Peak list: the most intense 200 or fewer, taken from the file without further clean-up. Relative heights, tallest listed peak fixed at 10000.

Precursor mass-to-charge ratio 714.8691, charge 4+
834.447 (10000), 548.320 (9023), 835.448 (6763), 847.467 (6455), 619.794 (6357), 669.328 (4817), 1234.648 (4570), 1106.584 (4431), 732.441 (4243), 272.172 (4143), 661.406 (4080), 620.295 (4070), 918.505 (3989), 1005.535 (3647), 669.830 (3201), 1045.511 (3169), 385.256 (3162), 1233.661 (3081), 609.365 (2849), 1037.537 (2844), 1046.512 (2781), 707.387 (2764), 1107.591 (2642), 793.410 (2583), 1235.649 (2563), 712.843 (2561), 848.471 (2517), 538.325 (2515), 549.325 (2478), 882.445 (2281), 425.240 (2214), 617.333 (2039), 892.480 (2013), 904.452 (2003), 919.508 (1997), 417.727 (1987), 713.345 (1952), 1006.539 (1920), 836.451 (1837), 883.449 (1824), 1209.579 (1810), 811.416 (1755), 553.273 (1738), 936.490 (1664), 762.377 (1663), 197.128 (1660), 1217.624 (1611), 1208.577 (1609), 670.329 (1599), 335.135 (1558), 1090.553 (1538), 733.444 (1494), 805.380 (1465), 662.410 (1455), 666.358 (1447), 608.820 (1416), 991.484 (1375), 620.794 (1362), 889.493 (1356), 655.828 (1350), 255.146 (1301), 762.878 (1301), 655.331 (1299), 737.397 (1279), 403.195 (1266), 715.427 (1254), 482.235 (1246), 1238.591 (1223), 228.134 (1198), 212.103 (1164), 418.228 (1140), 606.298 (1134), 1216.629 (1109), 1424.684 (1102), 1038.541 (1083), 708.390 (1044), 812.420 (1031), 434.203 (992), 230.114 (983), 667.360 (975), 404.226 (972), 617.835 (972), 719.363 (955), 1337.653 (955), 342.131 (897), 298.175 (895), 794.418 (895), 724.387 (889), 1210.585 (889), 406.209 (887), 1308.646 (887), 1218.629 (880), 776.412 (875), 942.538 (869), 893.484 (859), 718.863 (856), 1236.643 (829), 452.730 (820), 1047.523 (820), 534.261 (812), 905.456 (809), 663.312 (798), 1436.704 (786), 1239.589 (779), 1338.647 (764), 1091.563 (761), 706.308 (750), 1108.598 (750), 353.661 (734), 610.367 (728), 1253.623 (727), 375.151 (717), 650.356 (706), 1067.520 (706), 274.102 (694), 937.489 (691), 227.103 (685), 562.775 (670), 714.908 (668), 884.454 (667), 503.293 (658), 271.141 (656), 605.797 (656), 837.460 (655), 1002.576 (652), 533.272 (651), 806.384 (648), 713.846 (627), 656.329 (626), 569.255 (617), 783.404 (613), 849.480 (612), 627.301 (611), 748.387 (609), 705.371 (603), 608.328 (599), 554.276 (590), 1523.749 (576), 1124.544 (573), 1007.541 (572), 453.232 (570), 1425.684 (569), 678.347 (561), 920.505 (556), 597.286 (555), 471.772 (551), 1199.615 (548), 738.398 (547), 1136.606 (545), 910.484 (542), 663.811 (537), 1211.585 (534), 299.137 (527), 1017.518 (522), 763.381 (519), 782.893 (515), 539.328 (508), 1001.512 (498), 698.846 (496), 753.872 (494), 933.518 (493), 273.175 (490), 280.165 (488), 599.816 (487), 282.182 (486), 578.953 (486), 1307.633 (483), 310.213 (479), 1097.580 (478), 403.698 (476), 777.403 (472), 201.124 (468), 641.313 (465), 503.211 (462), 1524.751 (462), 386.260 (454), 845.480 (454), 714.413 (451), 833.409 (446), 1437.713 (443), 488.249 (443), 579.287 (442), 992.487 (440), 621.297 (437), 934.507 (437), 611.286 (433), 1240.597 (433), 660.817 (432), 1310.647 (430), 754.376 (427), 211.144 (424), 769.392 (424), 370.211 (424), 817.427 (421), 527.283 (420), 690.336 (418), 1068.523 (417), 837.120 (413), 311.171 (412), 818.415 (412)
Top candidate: VSPEDVQHVVYGNVVQTSADAIYLPR
Confidence: almost certain
Other possibilities: none close
PTMs: none | Formula: C127H198N34O41 | Error: +0.7 ppm | Share of listed intensity explained: 38% | Measured neutral mass: 2855.447 Da
Labelled peaks: y2 (272.172); y3 (385.256); y4 (548.320); y5 (661.406); y6 (732.441); y7 (847.467); y8 (918.505); y9 (1005.535); y10 (1106.584); y11 (1234.648); b6 (627.301); b9 (991.484); b10 (1090.553); b11 (1253.623); b12 (1310.647); b12^2+ (655.828); b13 (1424.684); b13^2+ (712.843); b14 (1523.749); b14^2+ (762.377); y2-NH3 (255.146); y11-H2O (1216.629); y11-NH3 (1217.624); y11-H2O^2+ (608.820); b14-NH3^2+ (753.872); internal GNV (271.141); internal SAD (274.102); internal YGN (335.135); internal PED (342.131); internal GNVV (370.211); internal TSAD (375.151); internal VYGN (434.203); internal PEDVQ (569.255); y2 iso1 (273.175); y3 iso1 (386.260); y4 iso1 (549.325); b12^2+ iso1 (656.329); y5 iso1 (662.410); b13^2+ iso1 (713.345); b13^2+ iso2 (713.846); y6 iso1 (733.444); b14-NH3^2+ iso1 (754.376); b14^2+ iso1 (762.878); b14^2+ iso2 (763.381); y7 iso1 (848.471); y7 iso2 (849.480); y8 iso1 (919.508); y8 iso2 (920.505); b9 iso1 (992.487); y9 iso1 (1006.539); y9 iso2 (1007.541); b10 iso1 (1091.563); y10 iso1 (1107.591); y10 iso2 (1108.598); y11-NH3 iso1 (1218.629); y11 iso1 (1235.649); y11 iso2 (1236.643); b13 iso1 (1425.684); b14 iso1 (1524.751)

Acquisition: The sample was obtained from Myxococcus xanthus DK 1622. The sample: strain: DK1622 derivative. The protein sample was treated with trypsin for digestion. MS/MS acquired on Q Exactive.